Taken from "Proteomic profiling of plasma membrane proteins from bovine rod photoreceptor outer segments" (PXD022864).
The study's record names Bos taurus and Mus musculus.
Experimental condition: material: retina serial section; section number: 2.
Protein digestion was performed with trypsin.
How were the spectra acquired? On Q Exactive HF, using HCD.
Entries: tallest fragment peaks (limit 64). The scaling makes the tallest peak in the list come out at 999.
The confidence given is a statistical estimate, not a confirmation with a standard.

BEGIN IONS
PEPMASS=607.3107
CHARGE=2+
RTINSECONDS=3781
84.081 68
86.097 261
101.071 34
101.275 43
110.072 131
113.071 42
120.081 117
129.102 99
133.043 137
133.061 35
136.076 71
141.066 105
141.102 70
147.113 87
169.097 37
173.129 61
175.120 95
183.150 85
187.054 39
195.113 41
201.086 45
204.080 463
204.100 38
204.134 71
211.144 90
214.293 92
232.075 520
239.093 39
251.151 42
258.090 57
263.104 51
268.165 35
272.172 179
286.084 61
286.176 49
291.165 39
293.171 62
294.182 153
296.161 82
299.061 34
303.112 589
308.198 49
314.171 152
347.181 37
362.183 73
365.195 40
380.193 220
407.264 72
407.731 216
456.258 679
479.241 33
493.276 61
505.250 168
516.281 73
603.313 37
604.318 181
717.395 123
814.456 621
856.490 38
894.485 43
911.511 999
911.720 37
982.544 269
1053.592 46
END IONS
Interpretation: C[Carbamidomethyl]AAPPLVGWSR
Est. probability: 99%
Next best: nothing close
PTMs: carbamidomethylation on C1
Elemental formula: C54H84N16O14S
Error: -0.4 ppm
Cleavages seen: 8 of 10
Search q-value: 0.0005
Neutral mass: 1212.607 Da
Specificity: one end was not made by the enzyme
Marked peaks: {"911.511": "y8", "456.258": "y8 2+", "814.456": "y7", "303.112": "b3", "232.075": "b2", "204.080": "a2", "982.544": "y9", "86.097": "Imm-L/I", "407.731": "y7 2+", "604.318": "y5", "505.250": "y4", "133.043": "a1", "717.395": "y6", "175.120": "y1", "211.144": "int. PL", "183.150": "int. PL-CO", "407.264": "int. PPLV", "141.102": "int. AP-CO", "308.198": "int. PPL", "1053.592": "y10", "894.485": "y8-NH3", "195.113": "int. PP", "169.097": "int. AP"}